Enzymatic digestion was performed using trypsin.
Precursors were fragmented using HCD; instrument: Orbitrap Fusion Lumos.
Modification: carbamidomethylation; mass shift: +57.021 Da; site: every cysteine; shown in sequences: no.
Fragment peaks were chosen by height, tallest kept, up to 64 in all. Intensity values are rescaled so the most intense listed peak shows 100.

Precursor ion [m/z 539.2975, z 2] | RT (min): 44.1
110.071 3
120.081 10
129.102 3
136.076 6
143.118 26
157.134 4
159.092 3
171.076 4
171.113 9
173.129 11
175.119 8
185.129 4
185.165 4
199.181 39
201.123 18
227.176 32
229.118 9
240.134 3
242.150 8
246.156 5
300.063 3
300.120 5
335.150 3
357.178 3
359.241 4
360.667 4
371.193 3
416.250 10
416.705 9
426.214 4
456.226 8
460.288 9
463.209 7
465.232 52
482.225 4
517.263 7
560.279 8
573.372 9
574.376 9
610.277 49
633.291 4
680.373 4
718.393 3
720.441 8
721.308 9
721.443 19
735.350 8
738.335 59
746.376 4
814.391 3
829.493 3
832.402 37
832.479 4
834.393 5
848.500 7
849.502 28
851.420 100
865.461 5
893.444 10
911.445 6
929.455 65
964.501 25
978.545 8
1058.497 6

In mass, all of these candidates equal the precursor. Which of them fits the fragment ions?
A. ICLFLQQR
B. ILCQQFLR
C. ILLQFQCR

ILLQFQCR, candidate C. b and y ions with a match: 2 for A, 5 for B and 9 for C.

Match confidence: 99%
Annotated peaks:
y1 175.119
y2 335.150
y3 463.209
y4 610.277
y5 738.335
y6 851.420
y6^2 426.214
y7 964.501
b2 227.176
y5-17 721.308
y6-17 834.393
a2 199.181
int. LQ 242.150
imm(F) 120.081
Likely co-fragmented peptide: VEQFLTIAR (2+), giving b2 229.118, y2 246.156, b3 357.178, y3 359.241, y4 460.288, y5 573.372, y6 720.441, y7 848.500